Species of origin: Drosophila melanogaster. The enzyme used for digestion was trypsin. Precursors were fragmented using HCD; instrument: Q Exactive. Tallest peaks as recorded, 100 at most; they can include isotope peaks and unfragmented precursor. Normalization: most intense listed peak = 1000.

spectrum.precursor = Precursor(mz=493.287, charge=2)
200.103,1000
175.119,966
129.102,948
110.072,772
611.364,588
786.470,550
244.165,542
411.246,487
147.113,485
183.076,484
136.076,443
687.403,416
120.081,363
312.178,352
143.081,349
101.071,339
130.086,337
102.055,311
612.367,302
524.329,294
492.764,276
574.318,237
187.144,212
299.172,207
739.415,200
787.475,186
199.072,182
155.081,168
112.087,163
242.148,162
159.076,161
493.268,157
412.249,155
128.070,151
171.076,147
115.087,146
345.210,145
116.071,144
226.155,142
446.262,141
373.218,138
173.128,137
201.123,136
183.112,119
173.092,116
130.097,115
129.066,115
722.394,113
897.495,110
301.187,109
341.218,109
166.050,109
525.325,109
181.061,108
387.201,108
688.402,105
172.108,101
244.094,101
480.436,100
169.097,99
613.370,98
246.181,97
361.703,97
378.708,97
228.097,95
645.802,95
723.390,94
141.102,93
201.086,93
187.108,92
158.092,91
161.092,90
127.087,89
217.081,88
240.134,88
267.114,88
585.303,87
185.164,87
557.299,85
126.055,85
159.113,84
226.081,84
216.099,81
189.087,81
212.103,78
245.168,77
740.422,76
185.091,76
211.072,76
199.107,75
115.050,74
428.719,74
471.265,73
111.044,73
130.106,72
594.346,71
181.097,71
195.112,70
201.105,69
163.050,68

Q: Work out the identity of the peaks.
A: imm. Q 101.071 | y1-18 129.102 | y1-17 130.086 | y1-18 iso1 130.106 | y1 147.113 | a2 172.108 | b2-17 183.076 | b2 200.103 | b2 iso1 201.105 | y2-18 226.155 | y2 244.165 | y2 iso1 245.168 | b3 299.172 | internal QVL 341.218 | y3 345.210 | y4 446.262 | y5 574.318 | y6 687.403 | y6 iso1 688.402 | y7 786.470 | y7 iso1 787.475 | y8-17 897.495

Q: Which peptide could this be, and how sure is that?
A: AQVLQTTPK (confidence 0.99)

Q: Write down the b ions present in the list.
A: b2 and b3.

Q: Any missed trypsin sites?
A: Zero.

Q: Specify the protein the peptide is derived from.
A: Serine/threonine-protein kinase Tao (Tao, Q0KHQ5), residues 853 to 861.